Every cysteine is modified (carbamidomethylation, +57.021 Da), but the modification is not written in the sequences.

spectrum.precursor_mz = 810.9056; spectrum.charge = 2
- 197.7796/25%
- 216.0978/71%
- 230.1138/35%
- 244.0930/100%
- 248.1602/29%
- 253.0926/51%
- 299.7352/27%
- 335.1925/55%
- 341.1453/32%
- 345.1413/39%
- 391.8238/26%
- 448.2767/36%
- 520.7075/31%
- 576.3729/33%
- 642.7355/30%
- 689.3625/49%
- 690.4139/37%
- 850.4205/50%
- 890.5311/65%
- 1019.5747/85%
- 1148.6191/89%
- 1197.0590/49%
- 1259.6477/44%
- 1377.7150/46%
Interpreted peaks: 248.1602 y2, 335.1925 y3, 448.2767 y4, 576.3729 y5, 690.4139 y6, 890.5311 y8, 1019.5747 y9, 1148.6191 y10, 1377.7150 y12, 689.3625 y12^2+, 244.0930 b2, 345.1413 b3, 1259.6477 y11-NH3, 216.0978 a2, 230.1138 int TQ
Possible sequences:
1) NETQEESLNKLSTK - high, 99%
Monoisotopic mass: 1619.8002 Da | Mass error: -2.2 ppm | Bond coverage: 10 of 13 | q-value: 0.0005 | Order not shown by the fragments: N1-E2, S7-L8, T13-K14

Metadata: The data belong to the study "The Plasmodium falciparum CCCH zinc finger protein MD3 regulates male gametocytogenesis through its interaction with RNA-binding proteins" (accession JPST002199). Recorded for this sample: organism: Plasmodium falciparum. Enzyme used for proteolysis: trypsin. Fragment ions were generated by HCD.